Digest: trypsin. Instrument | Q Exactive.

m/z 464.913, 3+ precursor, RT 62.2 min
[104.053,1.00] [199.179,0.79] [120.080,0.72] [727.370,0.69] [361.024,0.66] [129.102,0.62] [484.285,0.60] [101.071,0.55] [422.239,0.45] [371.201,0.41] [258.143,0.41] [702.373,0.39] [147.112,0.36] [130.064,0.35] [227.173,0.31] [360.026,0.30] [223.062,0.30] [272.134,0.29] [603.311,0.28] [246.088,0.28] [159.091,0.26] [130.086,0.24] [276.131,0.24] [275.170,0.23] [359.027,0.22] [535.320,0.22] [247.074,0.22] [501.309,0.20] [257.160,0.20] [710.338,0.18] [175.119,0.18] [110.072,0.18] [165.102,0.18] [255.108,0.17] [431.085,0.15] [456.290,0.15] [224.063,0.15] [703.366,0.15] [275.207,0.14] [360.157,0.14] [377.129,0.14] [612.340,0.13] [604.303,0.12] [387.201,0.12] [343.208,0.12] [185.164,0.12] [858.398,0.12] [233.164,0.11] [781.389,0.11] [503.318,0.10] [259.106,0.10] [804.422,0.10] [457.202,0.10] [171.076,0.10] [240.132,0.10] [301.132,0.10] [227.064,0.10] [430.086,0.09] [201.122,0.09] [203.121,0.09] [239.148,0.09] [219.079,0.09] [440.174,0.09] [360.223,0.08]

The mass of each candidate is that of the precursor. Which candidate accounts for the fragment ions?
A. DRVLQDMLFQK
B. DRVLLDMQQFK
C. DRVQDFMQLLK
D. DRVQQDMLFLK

A, namely DRVLQDMLFQK. For the b and y ions, the match counts are 10 for A, 5 for B, 3 for C and 3 for D.

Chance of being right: 0.99
Labelled peaks: 101.071 imm. Q, 104.053 imm. M, 120.080 imm. F, 129.102 y1-H2O, 130.086 y1-NH3, 147.112 y1, 219.079 int. DM-CO, 247.074 int. DM, 255.108 b2-NH3, 257.160 y2-H2O, 258.143 y2-NH3, 272.134 b2, 275.170 y2, 276.131 int. FQ, 343.208 a3, 360.157 int. DML, 371.201 b3, 422.239 y3, 456.290 a4, 484.285 b4, 535.320 y4, 612.340 b5, 710.338 b6-NH3, 727.370 b6, 781.389 y6